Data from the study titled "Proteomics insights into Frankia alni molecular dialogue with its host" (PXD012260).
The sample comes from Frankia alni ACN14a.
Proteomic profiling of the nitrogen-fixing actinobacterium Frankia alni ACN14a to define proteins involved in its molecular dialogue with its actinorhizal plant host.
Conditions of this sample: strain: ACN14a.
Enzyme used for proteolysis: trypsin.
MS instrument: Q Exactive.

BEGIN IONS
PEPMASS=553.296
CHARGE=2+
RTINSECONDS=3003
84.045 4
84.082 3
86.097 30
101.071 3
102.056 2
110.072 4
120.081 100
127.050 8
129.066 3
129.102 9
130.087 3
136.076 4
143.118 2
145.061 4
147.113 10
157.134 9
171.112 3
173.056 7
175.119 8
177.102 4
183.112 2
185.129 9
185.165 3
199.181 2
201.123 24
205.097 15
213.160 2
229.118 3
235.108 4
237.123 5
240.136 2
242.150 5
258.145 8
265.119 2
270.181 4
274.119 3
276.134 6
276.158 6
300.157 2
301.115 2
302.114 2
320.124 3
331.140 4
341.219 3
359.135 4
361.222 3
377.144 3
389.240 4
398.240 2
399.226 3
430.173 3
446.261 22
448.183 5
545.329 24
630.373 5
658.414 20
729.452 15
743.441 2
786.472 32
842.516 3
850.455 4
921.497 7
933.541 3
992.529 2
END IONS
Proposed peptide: GDFGAIVGLEK
Certainty: very strong
Not ruled out: none close
Mods: none
Molecular formula: C50H80N12O16
Calculated mass: 1104.5815 Da
Backbone bonds with an ion: 9 of 10
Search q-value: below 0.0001
Precursor neutral mass: 1104.577 Da
Residues whose order the peaks leave open: G1-D2
Annotation:
84.045	imm E-18
84.082	imm K-17
86.097	imm L/I
101.071	internal GA-28
102.056	imm E
120.081	imm F
129.066	internal GA
129.102	y1-18
130.087	y1-17
143.118	internal GL-28
145.061	a2
147.113	y1
171.112	internal GL
173.056	b2
177.102	internal FG-28
185.165	internal IV-28
205.097	internal FG
213.160	internal IV
242.150	internal GAI
258.145	y2-18
270.181	internal IVG
276.134	internal FGA
276.158	y2
300.157	internal GLE
302.114	b3-18
320.124	b3
341.219	internal GAIV
359.135	b4-18
377.144	b4
389.240	y3
399.226	internal VGLE
430.173	b5-18
446.261	y4
448.183	b5
545.329	y5
658.414	y6
729.452	y7
786.472	y8
933.541	y9
Probable second peptide in the scan: LAAGYGLWVR/2 at m/z 553.31, with y1 175.119, b2 185.129, y5 630.373, y7 850.455, y8 921.497, y9 992.529